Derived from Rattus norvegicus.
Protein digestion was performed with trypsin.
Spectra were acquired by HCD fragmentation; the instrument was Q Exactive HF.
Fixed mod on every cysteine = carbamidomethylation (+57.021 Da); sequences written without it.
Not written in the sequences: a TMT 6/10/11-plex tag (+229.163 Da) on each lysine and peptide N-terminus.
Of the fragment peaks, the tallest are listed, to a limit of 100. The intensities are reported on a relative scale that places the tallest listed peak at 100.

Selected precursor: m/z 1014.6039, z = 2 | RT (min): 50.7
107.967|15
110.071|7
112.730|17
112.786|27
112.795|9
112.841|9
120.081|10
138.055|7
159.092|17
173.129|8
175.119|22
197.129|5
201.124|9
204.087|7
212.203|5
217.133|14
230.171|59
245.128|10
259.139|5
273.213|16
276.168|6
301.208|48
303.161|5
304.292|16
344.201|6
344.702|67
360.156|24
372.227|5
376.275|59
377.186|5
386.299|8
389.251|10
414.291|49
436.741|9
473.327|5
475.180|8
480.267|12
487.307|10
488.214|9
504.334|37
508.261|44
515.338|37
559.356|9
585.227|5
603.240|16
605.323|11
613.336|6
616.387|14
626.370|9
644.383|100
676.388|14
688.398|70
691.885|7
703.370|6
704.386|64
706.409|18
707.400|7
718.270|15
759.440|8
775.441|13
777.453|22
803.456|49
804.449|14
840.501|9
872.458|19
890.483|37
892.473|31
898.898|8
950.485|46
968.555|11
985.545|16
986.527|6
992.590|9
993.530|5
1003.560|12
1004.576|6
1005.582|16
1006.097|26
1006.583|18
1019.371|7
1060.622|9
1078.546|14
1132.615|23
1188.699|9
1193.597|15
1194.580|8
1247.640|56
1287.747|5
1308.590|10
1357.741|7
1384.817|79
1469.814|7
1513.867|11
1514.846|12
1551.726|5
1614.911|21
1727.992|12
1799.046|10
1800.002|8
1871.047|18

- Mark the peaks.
  175.119 y1, 276.168 y2, 389.251 y3, 559.356 y5, 487.307 y9++, 1060.622 y10, 1188.699 y11, 1287.747 y12, 1384.817 y13, 1513.867 y14, 1614.911 y15, 1727.992 y16, 301.208 b1, 414.291 b2, 515.338 b3, 644.383 b4, 840.501 b6, 968.555 b7, 259.139 y2-NH3, 372.227 y3-NH3, 626.370 b4-H2O, 273.213 a1, 386.299 a2, 616.387 a4, 1005.582 prec-H2O++, 1006.097 prec-NH3++, 230.171 whole tag

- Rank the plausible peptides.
  ALTEPVQSTSLIGILTR (confident)

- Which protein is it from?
  Protein phosphatase 1 regulatory subunit 21 (Ppp1r21, F1LYZ8), residues 635 to 651.

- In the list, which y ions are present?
  y1, y2, y3, y5, y9, y10, y11, y12, y13, y14, y15 and y16.

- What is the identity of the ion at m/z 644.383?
  The ion at m/z 644.383 is b4, corresponding to the first 4 residues (ALTE), charge 1+.